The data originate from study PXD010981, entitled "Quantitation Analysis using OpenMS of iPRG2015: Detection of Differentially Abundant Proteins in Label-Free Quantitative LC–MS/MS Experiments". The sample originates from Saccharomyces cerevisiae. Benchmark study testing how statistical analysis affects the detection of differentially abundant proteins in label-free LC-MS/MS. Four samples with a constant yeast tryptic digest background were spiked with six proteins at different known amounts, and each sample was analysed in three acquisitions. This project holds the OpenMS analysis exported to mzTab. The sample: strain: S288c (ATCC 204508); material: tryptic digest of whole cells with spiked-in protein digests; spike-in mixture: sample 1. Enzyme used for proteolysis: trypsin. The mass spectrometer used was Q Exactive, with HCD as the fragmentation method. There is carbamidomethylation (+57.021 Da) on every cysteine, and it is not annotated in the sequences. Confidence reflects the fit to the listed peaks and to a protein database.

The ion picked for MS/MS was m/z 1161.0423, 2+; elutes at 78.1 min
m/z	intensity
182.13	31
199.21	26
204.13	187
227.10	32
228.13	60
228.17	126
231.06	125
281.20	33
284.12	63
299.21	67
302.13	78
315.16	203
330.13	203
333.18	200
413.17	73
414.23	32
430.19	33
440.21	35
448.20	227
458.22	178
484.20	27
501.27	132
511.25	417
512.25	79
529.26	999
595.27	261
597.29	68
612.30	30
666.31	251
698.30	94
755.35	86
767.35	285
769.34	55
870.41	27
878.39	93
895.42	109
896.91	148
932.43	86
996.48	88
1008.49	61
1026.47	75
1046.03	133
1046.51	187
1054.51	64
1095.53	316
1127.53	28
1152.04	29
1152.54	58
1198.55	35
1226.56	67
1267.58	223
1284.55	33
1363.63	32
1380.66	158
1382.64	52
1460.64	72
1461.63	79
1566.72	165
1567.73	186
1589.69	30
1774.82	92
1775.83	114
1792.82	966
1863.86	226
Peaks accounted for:
y(2): 204.13
y(3): 333.18
y(4): 448.20
y(5): 595.27
y(6): 666.31
y(7): 767.35
y(8): 895.42
y(9): 1008.49
y(10): 1095.53
y(12): 1267.58
y(13): 1380.66
y(15): 1566.72
y(17): 1792.82
y(17)++: 896.91
y(18): 1863.86
y(18)++: 932.43
y(19)++: 996.48
b(2): 231.06
b(3): 330.13
b(4): 458.22
b(5): 529.26
b(7): 755.35
b(10): 1054.51
y(3)-H2O: 315.16
y(4)-H2O: 430.19
y(8)-NH3: 878.39
y(13)-NH3: 1363.63
y(17)-H2O: 1774.82
b(4)-H2O: 440.21
b(5)-H2O: 511.25
a(3): 302.13
a(5): 501.27
p-H2O++: 1152.04
int. PE: 227.10
int. VK: 228.17
int. PEG: 284.12
int. VKA: 299.21
int. PEGE: 413.17
int. DVKA: 414.23
p-H2O++ M+1: 1152.54
y(15) M+1: 1567.73
y(17)-H2O M+1: 1775.83
Best candidate: DDVKAPEGELGDSLQTAFDEGK (99%)
Molecular formula: C98H153N25O40 | Matched intensity: 85% | Bonds covered: 16 of 21 | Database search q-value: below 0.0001 | Protein's organism: Saccharomyces cerevisiae | Observed mass: 2320.070 Da | Order not fixed by the main ion series: P6-E7, G8-E9, G11-D12, G21-K22